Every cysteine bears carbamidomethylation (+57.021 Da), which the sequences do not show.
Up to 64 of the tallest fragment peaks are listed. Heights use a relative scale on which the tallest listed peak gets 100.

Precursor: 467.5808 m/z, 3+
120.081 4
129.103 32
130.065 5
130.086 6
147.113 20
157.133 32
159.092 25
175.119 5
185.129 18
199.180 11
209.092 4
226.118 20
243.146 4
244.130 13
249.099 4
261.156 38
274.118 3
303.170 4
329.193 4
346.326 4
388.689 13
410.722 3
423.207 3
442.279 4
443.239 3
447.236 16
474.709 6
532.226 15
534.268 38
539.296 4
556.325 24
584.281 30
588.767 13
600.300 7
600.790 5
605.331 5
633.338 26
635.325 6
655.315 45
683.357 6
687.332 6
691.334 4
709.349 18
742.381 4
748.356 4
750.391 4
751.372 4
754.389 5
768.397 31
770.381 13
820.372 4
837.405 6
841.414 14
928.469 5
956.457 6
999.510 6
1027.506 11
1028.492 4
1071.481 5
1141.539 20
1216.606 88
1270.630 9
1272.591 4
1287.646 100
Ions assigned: {"147.11": "y1", "261.16": "y2", "447.24": "y3", "534.27": "y4", "633.34": "y5", "748.36": "y6", "423.21": "y7^2", "1216.61": "y10", "1287.65": "y11", "185.13": "b2", "442.28": "b4", "556.33": "b5", "768.40": "b7", "129.10": "y1-H2O", "130.09": "y1-NH3", "243.15": "y2-H2O", "244.13": "y2-NH3", "600.30": "y10-NH3^2", "1270.63": "y11-NH3", "635.33": "y11-H2O^2", "539.30": "b5-NH3", "750.39": "b7-H2O", "751.37": "b7-NH3", "157.13": "a2", "274.12": "SW internal", "329.19": "ATR internal", "443.24": "ATRN internal", "159.09": "W immonium"}
Shortlist:
1. LATRNPDVSWNK - 99%
Modified residues: none; Mass error: -0.2 ppm; Explained intensity: 63%; Cleavages seen: 10 of 11; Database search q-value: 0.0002; Neutral mass: 1399.721 Da; Residues the ladder does not order: T3-R4

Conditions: Species listed for the study: Spodoptera frugiperda and Trichoplusia ni. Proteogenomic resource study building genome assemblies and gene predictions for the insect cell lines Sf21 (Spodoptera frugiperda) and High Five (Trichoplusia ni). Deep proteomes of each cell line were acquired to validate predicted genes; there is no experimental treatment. Sample details: strain: High Five; material: cells; extract: tryptic peptides, high pH reversed-phase prefractionated; method: MaxQuant Andromeda peak list, HCD FTMS. Protease: trypsin. Fragments with a clear isotope pattern were recalculated as singly charged ions.